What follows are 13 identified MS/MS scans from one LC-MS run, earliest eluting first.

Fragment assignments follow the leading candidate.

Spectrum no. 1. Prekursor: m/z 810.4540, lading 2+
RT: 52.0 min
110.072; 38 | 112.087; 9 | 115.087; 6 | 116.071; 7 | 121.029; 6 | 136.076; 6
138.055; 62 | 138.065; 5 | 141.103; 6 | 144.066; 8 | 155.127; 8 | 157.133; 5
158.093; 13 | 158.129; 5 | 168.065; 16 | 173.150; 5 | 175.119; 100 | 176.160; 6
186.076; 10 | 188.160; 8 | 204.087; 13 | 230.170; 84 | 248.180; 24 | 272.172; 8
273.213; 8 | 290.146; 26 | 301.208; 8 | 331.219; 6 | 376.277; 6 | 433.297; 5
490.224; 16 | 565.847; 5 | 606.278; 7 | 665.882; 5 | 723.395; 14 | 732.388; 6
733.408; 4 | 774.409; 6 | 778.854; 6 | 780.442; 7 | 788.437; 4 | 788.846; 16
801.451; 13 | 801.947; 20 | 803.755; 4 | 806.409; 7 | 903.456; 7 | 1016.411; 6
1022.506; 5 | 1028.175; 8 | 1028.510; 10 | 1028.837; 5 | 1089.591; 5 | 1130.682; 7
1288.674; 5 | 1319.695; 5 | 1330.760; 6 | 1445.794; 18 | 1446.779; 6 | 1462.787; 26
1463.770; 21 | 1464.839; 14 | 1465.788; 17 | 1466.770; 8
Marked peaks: y1 +R = 175.12, y2 +D = 290.15, y4 +AE = 490.22, y7 +K[TMT6plex]LE = 1089.59, y9 +TE = 1319.70, b1 +[TMT6plex]-A = 301.21, b6 = 1130.68, b6 2+ = 565.85, b8 +AE = 1330.76, b8 2+ = 665.88, b9 +D = 1445.79, b9 2+ = 723.40, y1-NH3 = 158.09, a1 = 273.21, prec-H2O 2+ = 801.45, prec-NH3 2+ = 801.95, immonium R-NH3 = 112.09, whole tag = 230.17
Candidate: [TMT6plex]-ATEK[TMT6plex]LEAEDR
Conf.: fairly high
Mods: a TMT 6/10/11-plex tag on the N-terminus and a TMT 6/10/11-plex tag on K4; Share of listed intensity explained: 43%; Backbone bonds with an ion: 5 of 9

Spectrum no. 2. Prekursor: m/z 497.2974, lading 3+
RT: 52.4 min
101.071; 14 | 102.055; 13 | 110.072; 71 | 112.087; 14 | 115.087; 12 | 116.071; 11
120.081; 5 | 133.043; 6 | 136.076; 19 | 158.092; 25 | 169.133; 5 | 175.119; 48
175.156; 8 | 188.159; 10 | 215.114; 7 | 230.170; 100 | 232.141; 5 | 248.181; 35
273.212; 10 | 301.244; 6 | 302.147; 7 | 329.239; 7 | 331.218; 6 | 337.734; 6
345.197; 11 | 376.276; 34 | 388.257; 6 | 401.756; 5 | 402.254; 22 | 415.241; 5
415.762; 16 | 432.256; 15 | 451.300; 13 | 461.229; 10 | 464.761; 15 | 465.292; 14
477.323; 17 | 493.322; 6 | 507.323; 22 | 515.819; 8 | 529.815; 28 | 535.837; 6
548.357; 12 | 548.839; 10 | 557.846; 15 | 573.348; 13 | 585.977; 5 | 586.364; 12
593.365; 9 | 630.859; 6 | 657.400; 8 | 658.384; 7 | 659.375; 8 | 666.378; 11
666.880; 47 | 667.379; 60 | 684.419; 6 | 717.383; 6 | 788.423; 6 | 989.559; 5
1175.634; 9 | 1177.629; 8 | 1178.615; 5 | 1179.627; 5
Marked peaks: y1 +R = 175.12, y2 +G = 232.14, y4 +LS = 432.26, y7 +GVE = 717.38, y8 +A = 788.42, y9 2+ +K[TMT6plex] = 573.35, b1 +[TMT6plex]-D = 345.20, b4 2+ +K[TMT6plex]AG = 415.76, b5 2+ +V = 465.29, b6 2+ +E = 529.82, b7 2+ +L = 586.36, b9 2+ +SG = 658.38, y1-NH3 = 158.09, y2-NH3 = 215.11, y3-NH3 = 302.15, immonium E = 102.06, immonium R-NH3 = 112.09, whole tag = 230.17
Candidate: [TMT6plex]-DK[TMT6plex]AGVELSGR
Conf.: high
Mods: a TMT 6/10/11-plex tag on the N-terminus and a TMT 6/10/11-plex tag on K2; Share of listed intensity explained: 36%; Backbone bonds with an ion: 9 of 9

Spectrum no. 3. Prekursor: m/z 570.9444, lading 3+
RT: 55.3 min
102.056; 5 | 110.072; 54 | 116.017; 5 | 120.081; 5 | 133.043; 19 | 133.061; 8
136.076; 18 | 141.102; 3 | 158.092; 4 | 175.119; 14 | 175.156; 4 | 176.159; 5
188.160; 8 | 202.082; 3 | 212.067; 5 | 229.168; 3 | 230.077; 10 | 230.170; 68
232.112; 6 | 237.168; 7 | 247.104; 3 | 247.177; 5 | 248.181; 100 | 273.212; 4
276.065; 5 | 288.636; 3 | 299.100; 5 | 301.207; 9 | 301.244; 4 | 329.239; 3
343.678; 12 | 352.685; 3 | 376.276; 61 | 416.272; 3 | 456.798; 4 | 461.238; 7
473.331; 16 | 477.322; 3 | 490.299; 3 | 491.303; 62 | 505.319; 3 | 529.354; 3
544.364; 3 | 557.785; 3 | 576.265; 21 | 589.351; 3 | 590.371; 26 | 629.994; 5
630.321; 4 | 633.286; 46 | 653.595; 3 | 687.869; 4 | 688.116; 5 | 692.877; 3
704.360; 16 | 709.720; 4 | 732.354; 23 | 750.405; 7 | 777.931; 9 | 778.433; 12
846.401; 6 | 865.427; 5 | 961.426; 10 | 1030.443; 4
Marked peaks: y1 +K[TMT6plex] = 376.28, y2 +D = 491.30, y3 +V = 590.37, y4 +C[Carbamidomethyl] = 750.41, y5 +D = 865.43, b1 +[TMT6plex]-A = 301.21, b2 +C[Carbamidomethyl] = 461.24, b3 +D = 576.27, b4 +G = 633.29, b5 +V = 732.35, b6 +N = 846.40, b7 +D = 961.43, a1 = 273.21, a5 = 704.36, immonium C(cam) = 133.04, whole tag = 230.17
Candidate: [TMT6plex]-AC[Carbamidomethyl]DGVNDC[Carbamidomethyl]VDK[TMT6plex]
Conf.: high
Mods: a TMT 6/10/11-plex tag on the N-terminus, carbamidomethylation on C2, carbamidomethylation on C8 and a TMT 6/10/11-plex tag on K11; Share of listed intensity explained: 49%; Backbone bonds with an ion: 10 of 10

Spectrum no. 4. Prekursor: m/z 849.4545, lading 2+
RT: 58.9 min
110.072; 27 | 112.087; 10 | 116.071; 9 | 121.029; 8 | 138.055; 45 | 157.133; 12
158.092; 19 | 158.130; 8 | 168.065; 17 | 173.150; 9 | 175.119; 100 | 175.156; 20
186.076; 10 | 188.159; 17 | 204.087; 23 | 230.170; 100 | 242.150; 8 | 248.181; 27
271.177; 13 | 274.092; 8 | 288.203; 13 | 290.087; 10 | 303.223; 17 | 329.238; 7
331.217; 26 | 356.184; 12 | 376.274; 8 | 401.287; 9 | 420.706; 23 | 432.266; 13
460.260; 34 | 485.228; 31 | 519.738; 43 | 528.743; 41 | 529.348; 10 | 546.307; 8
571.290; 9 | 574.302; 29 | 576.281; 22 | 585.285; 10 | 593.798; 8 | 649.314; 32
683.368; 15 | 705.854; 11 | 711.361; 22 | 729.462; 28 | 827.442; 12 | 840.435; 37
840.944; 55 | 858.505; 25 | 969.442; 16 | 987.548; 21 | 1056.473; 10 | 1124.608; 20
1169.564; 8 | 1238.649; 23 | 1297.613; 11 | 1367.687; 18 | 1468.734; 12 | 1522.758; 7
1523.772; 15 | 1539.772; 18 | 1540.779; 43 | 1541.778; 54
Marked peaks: y1 +R = 175.12, y2 +L = 288.20, y3 +I = 401.29, y4 +Q = 529.35, y6 +SI = 729.46, y7 +E = 858.51, y8 +E = 987.55, y9 +H = 1124.61, y10 +N = 1238.65, y11 +E = 1367.69, b1 +[TMT6plex]-T = 331.22, b2 +E = 460.26, b3 +N = 574.30, b4 +H = 711.36, b6 +EE = 969.44, b6 2+ = 485.23, b7 +S = 1056.47, b7 2+ = 528.74, b8 +I = 1169.56, b8 2+ = 585.29, b9 +Q = 1297.61, b9 2+ = 649.31, b10 2+ +I = 705.85, y1-NH3 = 158.09, y2-NH3 = 271.18, b7-H2O 2+ = 519.74, b8-H2O 2+ = 576.28, a1 = 303.22, a2 = 432.27, a3 = 546.31, a4 = 683.37, prec-NH3 2+ = 840.94, internal-IQ = 242.15, immonium H = 110.07, immonium R-NH3 = 112.09, whole tag = 230.17
Candidate: [TMT6plex]-TENHEESIQILR
Conf.: high
Mods: a TMT 6/10/11-plex tag on the N-terminus; Share of listed intensity explained: 65%; Backbone bonds with an ion: 11 of 11

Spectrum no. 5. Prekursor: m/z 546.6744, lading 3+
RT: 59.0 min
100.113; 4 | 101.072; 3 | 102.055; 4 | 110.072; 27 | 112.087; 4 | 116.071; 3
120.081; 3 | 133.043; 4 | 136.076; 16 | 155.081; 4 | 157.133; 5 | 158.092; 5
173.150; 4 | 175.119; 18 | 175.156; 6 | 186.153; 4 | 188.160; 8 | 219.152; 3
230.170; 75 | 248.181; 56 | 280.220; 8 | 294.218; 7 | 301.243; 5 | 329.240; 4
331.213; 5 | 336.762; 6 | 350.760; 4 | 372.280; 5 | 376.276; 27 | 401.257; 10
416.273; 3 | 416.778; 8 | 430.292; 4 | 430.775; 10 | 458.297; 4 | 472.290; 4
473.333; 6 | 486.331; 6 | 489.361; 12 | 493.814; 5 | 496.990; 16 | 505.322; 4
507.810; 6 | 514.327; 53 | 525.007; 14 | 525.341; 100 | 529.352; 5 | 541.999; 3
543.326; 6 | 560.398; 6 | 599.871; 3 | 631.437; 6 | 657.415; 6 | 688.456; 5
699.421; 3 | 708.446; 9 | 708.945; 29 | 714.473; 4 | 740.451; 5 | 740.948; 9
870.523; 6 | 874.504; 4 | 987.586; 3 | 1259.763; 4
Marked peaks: y1 +K[TMT6plex] = 376.28, y2 +L = 489.36, y3 +A = 560.40, y4 +A = 631.44, b1 2+ +[TMT6plex]-K[TMT6plex] = 294.22, b2 2+ +L = 350.76, b3 2+ +C[Carbamidomethyl] = 430.78, y5-CH4SO = 714.47, y6-CH4SO = 874.50, y7-CH4SO = 987.59, prec-CH4SO 3+ = 525.34, immonium C(cam) = 133.04, whole tag = 230.17
Candidate: [TMT6plex]-K[TMT6plex]LC[Carbamidomethyl]M[Oxidation]AALK[TMT6plex]
Conf.: fairly high
Mods: a TMT 6/10/11-plex tag on the N-terminus, a TMT 6/10/11-plex tag on K1, carbamidomethylation on C3, oxidation on M4 and a TMT 6/10/11-plex tag on K8; Share of listed intensity explained: 37%; Backbone bonds with an ion: 7 of 7

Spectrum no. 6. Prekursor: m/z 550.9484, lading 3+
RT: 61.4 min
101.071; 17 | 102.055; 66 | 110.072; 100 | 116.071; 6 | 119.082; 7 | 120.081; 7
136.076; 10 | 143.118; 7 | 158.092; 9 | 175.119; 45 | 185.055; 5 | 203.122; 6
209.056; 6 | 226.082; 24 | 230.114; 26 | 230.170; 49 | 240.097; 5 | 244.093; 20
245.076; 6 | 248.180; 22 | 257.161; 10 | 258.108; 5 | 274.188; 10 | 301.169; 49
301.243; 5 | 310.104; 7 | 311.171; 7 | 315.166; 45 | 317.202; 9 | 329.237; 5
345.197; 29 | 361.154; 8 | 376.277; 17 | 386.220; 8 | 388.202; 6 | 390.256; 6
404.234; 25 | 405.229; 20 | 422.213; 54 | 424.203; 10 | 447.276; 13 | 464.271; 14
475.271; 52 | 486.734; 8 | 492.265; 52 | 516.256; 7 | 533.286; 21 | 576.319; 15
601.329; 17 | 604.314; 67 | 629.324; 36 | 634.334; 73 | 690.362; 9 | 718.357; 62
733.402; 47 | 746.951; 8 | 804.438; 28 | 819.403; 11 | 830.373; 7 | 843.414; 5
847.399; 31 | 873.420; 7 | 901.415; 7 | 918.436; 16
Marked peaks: y1 +R = 175.12, y2 +V = 274.19, y3 +M = 405.23, y4 +Q = 533.29, y5 +T = 634.33, y6 +V = 733.40, y7 +A = 804.44, b1 +[TMT6plex]-S = 317.20, b2 +S = 404.23, b3 +A = 475.27, b4 +E = 604.31, b5 +N = 718.36, b6 +E = 847.40, b7 +A = 918.44, y1-NH3 = 158.09, y2-NH3 = 257.16, y3-NH3 = 388.20, y4-NH3 = 516.26, b2-H2O = 386.22, b6-NH3 = 830.37, b7-NH3 = 901.42, a3 = 447.28, a4 = 576.32, a5 = 690.36, a6 = 819.40, internal-EN-H2O = 226.08, internal-TQ = 230.11, internal-EN = 244.09, internal-TQM = 361.15, immonium Q = 101.07, immonium E = 102.06, whole tag = 230.17
Candidate: [TMT6plex]-SSAENEAVTQMVR
Conf.: high
Mods: a TMT 6/10/11-plex tag on the N-terminus; Share of listed intensity explained: 59%; Backbone bonds with an ion: 12 of 12

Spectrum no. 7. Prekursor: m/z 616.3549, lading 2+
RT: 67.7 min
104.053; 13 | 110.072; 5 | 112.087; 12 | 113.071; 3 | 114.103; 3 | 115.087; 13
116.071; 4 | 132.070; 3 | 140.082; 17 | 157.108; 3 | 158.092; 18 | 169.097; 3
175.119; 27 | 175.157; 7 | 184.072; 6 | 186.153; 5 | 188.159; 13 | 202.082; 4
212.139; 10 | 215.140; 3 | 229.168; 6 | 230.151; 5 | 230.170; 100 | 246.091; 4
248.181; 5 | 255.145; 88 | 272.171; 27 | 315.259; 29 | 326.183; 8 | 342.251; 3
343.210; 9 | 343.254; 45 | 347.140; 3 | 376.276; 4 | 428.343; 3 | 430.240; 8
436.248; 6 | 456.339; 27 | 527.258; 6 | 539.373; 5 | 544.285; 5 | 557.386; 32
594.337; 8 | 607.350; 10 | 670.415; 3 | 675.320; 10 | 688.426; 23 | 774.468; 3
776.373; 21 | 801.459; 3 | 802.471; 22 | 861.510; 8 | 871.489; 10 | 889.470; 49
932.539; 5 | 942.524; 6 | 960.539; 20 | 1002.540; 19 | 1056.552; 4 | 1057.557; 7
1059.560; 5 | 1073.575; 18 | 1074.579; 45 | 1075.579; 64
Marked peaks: y1 +R = 175.12, y2 +P = 272.17, y3 +A = 343.21, y4 +S = 430.24, y5 +N = 544.29, y6 +M = 675.32, y7 +T = 776.37, b1 +[TMT6plex]-L = 343.25, b2 +L = 456.34, b3 +T = 557.39, b4 +M = 688.43, b5 +N = 802.47, b7 +SA = 960.54, y1-H2O = 157.11, y1-NH3 = 158.09, y2-NH3 = 255.15, y3-NH3 = 326.18, y5-NH3 = 527.26, b3-H2O = 539.37, b4-H2O = 670.42, b6-H2O = 871.49, b7-H2O = 942.52, a1 = 315.26, a2 = 428.34, a7 = 932.54, prec-H2O 2+ = 607.35, internal-AP = 169.10, internal-NS-H2O = 184.07, internal-NS = 202.08, internal-LT = 215.14, internal-MN = 246.09, internal-TMN = 347.14, immonium M = 104.05, immonium R-NH3 = 112.09, whole tag = 230.17
Candidate: [TMT6plex]-LLTMNSAPR
Conf.: high
Mods: a TMT 6/10/11-plex tag on the N-terminus; Share of listed intensity explained: 64%; Backbone bonds with an ion: 8 of 8

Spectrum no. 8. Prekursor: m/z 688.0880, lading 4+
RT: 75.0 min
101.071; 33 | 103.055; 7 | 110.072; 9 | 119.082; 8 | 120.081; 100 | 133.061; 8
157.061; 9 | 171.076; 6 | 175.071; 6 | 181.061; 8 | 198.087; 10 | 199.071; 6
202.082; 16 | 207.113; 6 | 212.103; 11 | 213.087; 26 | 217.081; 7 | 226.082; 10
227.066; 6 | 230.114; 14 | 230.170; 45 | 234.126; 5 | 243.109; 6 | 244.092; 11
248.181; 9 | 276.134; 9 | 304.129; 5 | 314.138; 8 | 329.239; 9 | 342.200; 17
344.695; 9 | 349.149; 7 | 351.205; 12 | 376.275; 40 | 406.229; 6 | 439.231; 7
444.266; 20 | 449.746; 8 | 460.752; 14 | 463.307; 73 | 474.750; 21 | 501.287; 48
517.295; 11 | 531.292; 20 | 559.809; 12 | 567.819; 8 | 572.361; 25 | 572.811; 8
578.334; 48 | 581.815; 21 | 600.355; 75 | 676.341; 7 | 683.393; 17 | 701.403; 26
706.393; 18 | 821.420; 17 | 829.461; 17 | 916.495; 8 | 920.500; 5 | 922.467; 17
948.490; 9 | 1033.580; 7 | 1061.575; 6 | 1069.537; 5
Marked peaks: y1 +K[TMT6plex] = 376.28, y2 +S = 463.31, y3 +D = 578.33, y4 +Q = 706.39, y5 +D = 821.42, y6 +T = 922.47, y7 +F = 1069.54, b1 +[TMT6plex]-V = 329.24, b2 +D = 444.27, b3 +G = 501.29, b4 +V = 600.36, b5 +T = 701.40, b6 +Q = 829.46, b7 +S = 916.50, y4-H2O 2+ = 344.70, b5-H2O = 683.39, a4 = 572.36, internal-SS-H2O = 157.06, internal-SS = 175.07, internal-TD-H2O = 199.07, internal-SN = 202.08, internal-TQ-H2O = 212.10, internal-TD = 217.08, internal-TQ = 230.11, internal-QN = 243.11, internal-DQ = 244.09, internal-FQ = 276.13, internal-SNF = 349.15, immonium Q = 101.07, immonium F = 120.08, whole tag = 230.17
Candidate: [TMT6plex]-VDGVTQSSSNFQNSFTDQDSK[TMT6plex]
Conf.: high
Mods: a TMT 6/10/11-plex tag on the N-terminus and a TMT 6/10/11-plex tag on K21; Share of listed intensity explained: 70%; Backbone bonds with an ion: 14 of 20

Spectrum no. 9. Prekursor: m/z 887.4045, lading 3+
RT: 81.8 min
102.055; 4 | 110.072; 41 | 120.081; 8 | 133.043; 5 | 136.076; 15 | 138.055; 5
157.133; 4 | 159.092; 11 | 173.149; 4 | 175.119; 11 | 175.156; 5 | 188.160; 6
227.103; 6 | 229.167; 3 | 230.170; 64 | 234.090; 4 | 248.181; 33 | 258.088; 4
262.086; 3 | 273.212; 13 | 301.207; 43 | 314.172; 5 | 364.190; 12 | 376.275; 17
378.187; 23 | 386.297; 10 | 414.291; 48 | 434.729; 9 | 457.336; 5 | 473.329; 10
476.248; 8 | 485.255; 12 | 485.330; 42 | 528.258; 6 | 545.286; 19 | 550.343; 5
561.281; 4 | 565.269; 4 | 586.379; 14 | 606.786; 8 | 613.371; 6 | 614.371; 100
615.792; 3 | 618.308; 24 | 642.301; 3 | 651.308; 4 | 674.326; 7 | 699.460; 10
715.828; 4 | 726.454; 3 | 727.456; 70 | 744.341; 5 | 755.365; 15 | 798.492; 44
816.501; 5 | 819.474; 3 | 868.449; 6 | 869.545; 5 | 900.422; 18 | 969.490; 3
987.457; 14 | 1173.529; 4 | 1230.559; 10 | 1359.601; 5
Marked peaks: y1 +R = 175.12, y4 +PC[Carbamidomethyl]L = 545.29, y5 +E = 674.33, y7 +PE = 900.42, y8 +S = 987.46, y9 +W = 1173.53, y11 +EG = 1359.60, b3 +[TMT6plex]-SWD = 618.31, b4 +H = 755.37, b4 2+ = 378.19, b5 +L = 868.45, b5 2+ = 434.73, b6 +T = 969.49, b6 2+ = 485.26, b7 2+ +C[Carbamidomethyl] = 565.27, b8 2+ +T = 615.79, b9 2+ +A = 651.31, b10 2+ +E = 715.83, b11 2+ +G = 744.34, y4-NH3 = 528.26, b6-H2O 2+ = 476.25, b8-H2O 2+ = 606.79, b9-H2O 2+ = 642.30, immonium E = 102.06, immonium H = 110.07, immonium C(cam) = 133.04, immonium W = 159.09, whole tag = 230.17
Candidate: [TMT6plex]-SWDHLTC[Carbamidomethyl]TAEGWSPEEPC[Carbamidomethyl]LR
Conf.: high
Mods: a TMT 6/10/11-plex tag on the N-terminus, carbamidomethylation on C7 and carbamidomethylation on C18; Share of listed intensity explained: 37%; Backbone bonds with an ion: 14 of 19

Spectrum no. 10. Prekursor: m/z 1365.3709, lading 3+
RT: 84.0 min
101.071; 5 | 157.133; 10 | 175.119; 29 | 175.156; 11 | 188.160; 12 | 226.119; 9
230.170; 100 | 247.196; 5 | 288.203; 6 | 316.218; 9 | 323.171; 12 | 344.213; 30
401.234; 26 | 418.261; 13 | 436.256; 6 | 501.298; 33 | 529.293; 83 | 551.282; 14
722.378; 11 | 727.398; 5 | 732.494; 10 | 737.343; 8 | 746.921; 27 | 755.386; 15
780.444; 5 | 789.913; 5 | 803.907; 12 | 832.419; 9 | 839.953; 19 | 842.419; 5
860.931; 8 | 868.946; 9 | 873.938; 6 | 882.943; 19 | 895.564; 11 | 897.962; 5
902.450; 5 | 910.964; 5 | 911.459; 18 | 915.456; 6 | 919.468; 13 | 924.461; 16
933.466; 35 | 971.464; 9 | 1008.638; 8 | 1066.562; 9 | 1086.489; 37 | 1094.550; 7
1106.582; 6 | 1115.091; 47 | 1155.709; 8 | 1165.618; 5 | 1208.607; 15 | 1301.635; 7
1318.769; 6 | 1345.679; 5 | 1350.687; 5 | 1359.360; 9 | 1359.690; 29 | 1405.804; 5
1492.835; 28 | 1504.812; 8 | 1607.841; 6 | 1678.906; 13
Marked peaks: y1 +R = 175.12, y2 +L = 288.20, y4 +SK[TMT6plex] = 732.49, y5 +Y = 895.56, y6 +L = 1008.64, y7 +F = 1155.71, y8 +Y = 1318.77, y9 +S = 1405.80, y10 +S = 1492.84, y10 2+ = 746.92, y12 +AD = 1678.91, y12 2+ = 839.95, y16 2+ = 1066.56, y17 2+ +P = 1115.09, y18 2+ +T = 1165.62, y22 2+ = 1504.81, b1 +[TMT6plex]-N = 344.21, b2 +G = 401.23, b3 +Q = 529.29, b5 +PE = 755.39, b6 +S = 842.42, b7 +E = 971.46, b8 +D = 1086.49, b9 2+ +K[TMT6plex] = 722.38, b10 2+ +Y = 803.91, b11 2+ +G = 832.42, b12 2+ +T = 882.94, b13 2+ +T = 933.47, b16 2+ +PPQ = 1094.55, b18 2+ +LD = 1208.61, b20 2+ +AD = 1301.64, y17-NH3 2+ = 1106.58, b12-H2O 2+ = 873.94, b13-H2O 2+ = 924.46, a1 = 316.22, a3 = 501.30, a5 = 727.40, prec-H2O 3+ = 1359.36, prec-NH3 3+ = 1359.69, internal-QP = 226.12, internal-PPQ = 323.17, internal-PPQL = 436.26, internal-PPQLD = 551.28, internal-PESEDK[TMT6plex] = 915.46, immonium Q = 101.07, whole tag = 230.17
Candidate: [TMT6plex]-NGQPESEDK[TMT6plex]YGTTPPQLDADSSYFLYSK[TMT6plex]LR
Conf.: high
Mods: a TMT 6/10/11-plex tag on the N-terminus, a TMT 6/10/11-plex tag on K9 and a TMT 6/10/11-plex tag on K28; Share of listed intensity explained: 85%; Backbone bonds with an ion: 24 of 29

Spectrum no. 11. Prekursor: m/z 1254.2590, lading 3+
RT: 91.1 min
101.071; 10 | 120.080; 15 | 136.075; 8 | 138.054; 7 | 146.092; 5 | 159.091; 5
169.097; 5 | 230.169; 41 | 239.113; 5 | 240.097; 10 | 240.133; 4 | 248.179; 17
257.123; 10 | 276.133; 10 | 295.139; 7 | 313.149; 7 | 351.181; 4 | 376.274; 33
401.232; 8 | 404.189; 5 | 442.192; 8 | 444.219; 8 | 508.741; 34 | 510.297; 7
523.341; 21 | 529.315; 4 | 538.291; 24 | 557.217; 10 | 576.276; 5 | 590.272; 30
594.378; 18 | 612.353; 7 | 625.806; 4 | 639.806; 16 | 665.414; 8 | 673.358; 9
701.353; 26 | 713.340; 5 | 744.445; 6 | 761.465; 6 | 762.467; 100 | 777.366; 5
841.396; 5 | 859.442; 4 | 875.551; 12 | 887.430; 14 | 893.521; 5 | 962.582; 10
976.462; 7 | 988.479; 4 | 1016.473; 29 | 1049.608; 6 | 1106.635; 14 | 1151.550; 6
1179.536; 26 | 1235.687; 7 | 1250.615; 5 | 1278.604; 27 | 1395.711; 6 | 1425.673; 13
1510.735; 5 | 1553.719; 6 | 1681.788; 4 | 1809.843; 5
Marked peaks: y1 +K[TMT6plex] = 376.27, y2 +F = 523.34, y3 +A = 594.38, y4 +A = 665.41, y5 +P = 762.47, y6 +L = 875.55, y7 +S = 962.58, y8 +S = 1049.61, y9 +G = 1106.64, y10 +E = 1235.69, y11 +C[Carbamidomethyl] = 1395.71, y12 +D = 1510.74, y16 2+ = 976.46, b2 +[TMT6plex]-GN = 401.23, b3 +H = 538.29, b4 +Y = 701.35, b4 2+ = 351.18, b5 +W = 887.43, b5 2+ = 444.22, b6 +E = 1016.47, b6 2+ = 508.74, b7 +Y = 1179.54, b7 2+ = 590.27, b8 +V = 1278.60, b8 2+ = 639.81, b9 +F = 1425.67, b9 2+ = 713.34, b10 +Q = 1553.72, b10 2+ = 777.37, b11 +Q = 1681.79, b11 2+ = 841.40, b12 +Q = 1809.84, a3 = 510.30, a4 = 673.36, a5 = 859.44, a6 = 988.48, a8 = 1250.62, internal-PA = 169.10, internal-PAA = 240.13, internal-QQ = 257.12, internal-FQ = 276.13, internal-QPS-H2O = 295.14, internal-QPS = 313.15, internal-FQQ = 404.19, internal-PSQE = 442.19, internal-PSQED = 557.22, immonium Q = 101.07, immonium F = 120.08, immonium Y = 136.08, immonium W = 159.09, whole tag = 230.17
Candidate: [TMT6plex]-GNHYWEYVFQQQPSQEDC[Carbamidomethyl]EGSSLPAAFK[TMT6plex]
Conf.: high
Mods: a TMT 6/10/11-plex tag on the N-terminus, carbamidomethylation on C18 and a TMT 6/10/11-plex tag on K28; Share of listed intensity explained: 89%; Backbone bonds with an ion: 23 of 27

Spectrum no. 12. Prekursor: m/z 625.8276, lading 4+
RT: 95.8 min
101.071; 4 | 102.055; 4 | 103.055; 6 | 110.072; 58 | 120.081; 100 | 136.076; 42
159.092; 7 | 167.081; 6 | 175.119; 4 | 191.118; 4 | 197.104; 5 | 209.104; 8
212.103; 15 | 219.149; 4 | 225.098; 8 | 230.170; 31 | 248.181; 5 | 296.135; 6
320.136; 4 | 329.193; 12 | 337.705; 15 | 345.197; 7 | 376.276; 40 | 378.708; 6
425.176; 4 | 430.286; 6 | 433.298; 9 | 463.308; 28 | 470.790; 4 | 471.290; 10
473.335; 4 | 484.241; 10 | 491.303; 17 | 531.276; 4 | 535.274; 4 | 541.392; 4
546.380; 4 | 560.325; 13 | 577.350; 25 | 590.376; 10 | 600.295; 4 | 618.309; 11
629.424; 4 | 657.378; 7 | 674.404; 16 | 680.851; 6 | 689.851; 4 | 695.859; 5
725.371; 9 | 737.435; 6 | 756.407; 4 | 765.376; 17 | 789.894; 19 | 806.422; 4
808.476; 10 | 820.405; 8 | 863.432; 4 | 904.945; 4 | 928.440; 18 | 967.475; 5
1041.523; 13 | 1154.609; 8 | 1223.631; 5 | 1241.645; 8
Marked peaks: y1 +K[TMT6plex] = 376.28, y2 +S = 463.31, y3 +N = 577.35, y4 +P = 674.40, y4 2+ = 337.71, b1 +[TMT6plex]-D = 345.20, b2 +W = 531.28, b3 +S = 618.31, b4 +F = 765.38, b5 +Y = 928.44, b6 +L = 1041.52, b7 +L = 1154.61, b8 +S = 1241.65, b9 2+ +H = 689.85, b10 2+ +A = 725.37, b11 2+ +E = 789.89, b12 2+ +F = 863.43, y3-NH3 = 560.33, y4-NH3 = 657.38, y4-NH3 2+ = 329.19, b3-H2O = 600.30, b8-H2O = 1223.63, b9-H2O 2+ = 680.85, b13-H2O 2+ = 904.95, internal-SH-CO = 197.10, internal-HA = 209.10, internal-PN = 212.10, internal-SH = 225.10, internal-SHA = 296.14, internal-SHAE = 425.18, immonium E = 102.06, immonium H = 110.07, immonium F = 120.08, immonium Y = 136.08, immonium W = 159.09, whole tag = 230.17
Candidate: [TMT6plex]-DWSFYLLSHAEFTPNSK[TMT6plex]
Conf.: high
Mods: a TMT 6/10/11-plex tag on the N-terminus and a TMT 6/10/11-plex tag on K17; Share of listed intensity explained: 77%; Backbone bonds with an ion: 16 of 16

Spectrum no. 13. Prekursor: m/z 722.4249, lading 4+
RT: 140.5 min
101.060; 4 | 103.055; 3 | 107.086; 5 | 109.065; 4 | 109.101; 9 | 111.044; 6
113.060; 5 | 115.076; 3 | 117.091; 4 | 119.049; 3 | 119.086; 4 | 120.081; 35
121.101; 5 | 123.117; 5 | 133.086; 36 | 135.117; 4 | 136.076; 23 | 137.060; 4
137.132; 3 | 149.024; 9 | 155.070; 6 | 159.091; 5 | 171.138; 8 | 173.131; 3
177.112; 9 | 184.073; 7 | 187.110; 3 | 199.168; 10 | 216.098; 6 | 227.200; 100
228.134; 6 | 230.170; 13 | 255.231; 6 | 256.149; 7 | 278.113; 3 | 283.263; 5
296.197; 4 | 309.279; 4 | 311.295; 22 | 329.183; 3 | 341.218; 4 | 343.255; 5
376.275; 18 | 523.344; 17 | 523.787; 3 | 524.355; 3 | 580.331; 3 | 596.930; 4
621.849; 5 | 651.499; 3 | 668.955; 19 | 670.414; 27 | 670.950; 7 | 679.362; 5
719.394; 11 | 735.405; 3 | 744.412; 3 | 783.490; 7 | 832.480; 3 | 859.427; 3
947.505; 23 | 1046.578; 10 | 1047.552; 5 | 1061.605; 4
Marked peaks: y1 +K[TMT6plex] = 376.28, y2 +F = 523.34, y3 +F = 670.41, b1 +[TMT6plex]-L = 343.26, b4 +FND = 719.39, b5 +L = 832.48, b6 +D = 947.51, b7 +V = 1046.58, internal-LTN = 329.18, internal-NLI = 341.22, immonium F = 120.08, immonium Y = 136.08, whole tag = 230.17
Candidate: [TMT6plex]-LFNDLDVLTNLILLNYIFFK[TMT6plex]
Conf.: fairly high
Mods: a TMT 6/10/11-plex tag on the N-terminus and a TMT 6/10/11-plex tag on K20; Share of listed intensity explained: 32%; Backbone bonds with an ion: 8 of 19

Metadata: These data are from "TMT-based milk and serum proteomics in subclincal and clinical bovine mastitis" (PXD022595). The sample comes from Bos taurus. Sample details: material: serum. Proteolytic enzyme: trypsin. Mass spectrometer: Q Exactive.